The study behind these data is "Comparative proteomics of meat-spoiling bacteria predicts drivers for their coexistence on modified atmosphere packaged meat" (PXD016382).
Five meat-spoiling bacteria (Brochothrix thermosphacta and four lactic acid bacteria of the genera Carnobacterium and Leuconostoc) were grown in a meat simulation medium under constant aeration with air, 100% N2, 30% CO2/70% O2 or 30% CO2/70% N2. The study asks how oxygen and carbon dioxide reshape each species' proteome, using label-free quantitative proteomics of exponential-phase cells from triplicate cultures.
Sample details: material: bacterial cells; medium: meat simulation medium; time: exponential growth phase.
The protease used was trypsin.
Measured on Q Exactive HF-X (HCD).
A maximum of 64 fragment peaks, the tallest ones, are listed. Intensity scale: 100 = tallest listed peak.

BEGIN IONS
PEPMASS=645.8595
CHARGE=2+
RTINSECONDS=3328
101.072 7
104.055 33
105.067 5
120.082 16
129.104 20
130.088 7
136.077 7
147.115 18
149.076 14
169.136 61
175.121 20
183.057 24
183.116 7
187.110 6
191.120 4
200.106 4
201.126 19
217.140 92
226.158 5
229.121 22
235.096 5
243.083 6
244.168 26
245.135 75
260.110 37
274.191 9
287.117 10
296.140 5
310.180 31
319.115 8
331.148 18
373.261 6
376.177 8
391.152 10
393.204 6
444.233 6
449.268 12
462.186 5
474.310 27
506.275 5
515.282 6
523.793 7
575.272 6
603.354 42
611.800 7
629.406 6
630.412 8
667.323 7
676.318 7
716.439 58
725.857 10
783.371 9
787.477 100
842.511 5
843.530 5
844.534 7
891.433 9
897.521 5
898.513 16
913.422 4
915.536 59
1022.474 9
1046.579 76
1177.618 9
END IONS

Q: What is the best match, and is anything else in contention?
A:
* LMMQALETVVR, near certain, 99%

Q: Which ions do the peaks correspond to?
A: 787.477 y(7) | 217.140 a(2) | 1046.579 y(9) | 245.135 b(2) | 915.536 y(8) | 716.439 y(6) | 603.354 y(5) | 260.110 internal MQ | 104.055 immonium M | 474.310 y(4) | 175.121 y(1) | 201.126 internal TV | 331.148 internal MQA | 898.513 y(8)-NH3 | 449.268 y(8)-H2O++ | 391.152 internal MMQ | 274.191 y(2) | 1177.618 y(10) | 376.177 b(3) | 183.116 internal TV-H2O | 101.072 immonium Q | 523.793 y(9)++ | 444.233 internal MQAL | 515.282 y(9)-NH3++ | 373.261 y(3) | 575.272 b(5) | 897.521 y(8)-H2O | 200.106 internal QA